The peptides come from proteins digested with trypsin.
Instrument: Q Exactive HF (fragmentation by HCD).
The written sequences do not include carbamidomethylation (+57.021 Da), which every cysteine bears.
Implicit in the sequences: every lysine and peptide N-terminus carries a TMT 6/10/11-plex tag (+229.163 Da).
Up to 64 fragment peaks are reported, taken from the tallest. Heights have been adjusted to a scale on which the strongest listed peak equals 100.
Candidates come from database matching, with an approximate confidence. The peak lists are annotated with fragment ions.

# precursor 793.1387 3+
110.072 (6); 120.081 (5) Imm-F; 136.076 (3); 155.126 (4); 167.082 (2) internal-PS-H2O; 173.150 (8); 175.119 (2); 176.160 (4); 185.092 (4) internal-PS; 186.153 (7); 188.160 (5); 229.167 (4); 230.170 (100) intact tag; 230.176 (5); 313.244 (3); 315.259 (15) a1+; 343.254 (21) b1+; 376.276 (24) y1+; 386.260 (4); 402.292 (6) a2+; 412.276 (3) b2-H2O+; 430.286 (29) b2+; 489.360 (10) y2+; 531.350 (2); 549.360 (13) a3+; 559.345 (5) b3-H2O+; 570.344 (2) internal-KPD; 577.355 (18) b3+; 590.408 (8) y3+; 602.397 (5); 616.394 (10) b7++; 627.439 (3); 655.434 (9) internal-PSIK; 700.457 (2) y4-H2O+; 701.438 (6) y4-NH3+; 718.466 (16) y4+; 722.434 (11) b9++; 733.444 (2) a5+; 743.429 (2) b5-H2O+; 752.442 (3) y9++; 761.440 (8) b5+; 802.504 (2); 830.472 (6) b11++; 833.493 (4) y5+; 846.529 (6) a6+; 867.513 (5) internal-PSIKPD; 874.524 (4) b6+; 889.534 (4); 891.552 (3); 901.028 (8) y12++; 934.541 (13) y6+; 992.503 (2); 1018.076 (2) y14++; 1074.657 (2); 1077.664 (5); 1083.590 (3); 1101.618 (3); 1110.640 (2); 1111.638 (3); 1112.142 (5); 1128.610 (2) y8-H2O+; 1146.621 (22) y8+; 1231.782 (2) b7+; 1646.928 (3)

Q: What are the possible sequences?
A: LSFPSIKPDTDQTLK - 0.99

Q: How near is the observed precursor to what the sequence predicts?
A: The m/z calculates to 793.1364, so the error is +2.9 ppm.